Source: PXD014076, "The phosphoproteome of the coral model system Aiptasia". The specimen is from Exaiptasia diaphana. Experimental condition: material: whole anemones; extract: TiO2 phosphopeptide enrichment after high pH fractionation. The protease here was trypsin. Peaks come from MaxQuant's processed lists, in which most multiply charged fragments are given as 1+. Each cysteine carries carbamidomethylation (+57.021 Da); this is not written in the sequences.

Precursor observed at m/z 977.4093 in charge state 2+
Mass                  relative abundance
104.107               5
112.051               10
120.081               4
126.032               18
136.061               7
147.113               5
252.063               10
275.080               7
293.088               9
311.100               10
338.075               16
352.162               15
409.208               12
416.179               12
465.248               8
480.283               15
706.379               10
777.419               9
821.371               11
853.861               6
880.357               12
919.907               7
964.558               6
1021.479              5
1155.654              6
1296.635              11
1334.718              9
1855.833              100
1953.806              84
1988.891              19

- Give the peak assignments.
  147.113	y1 +K
409.208	y3 +FD
706.379	y6 +PTV
777.419	y7 +A
1021.479	y9 +ED
919.907	y16^2+
352.162	b3 +DVH
465.248	b4 +L
821.371	y15-H3PO4^2+
1953.806	precursor
120.081	immonium F

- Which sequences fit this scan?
  1. DVHLS(+79.97)DGEEDAPTVFDK (high)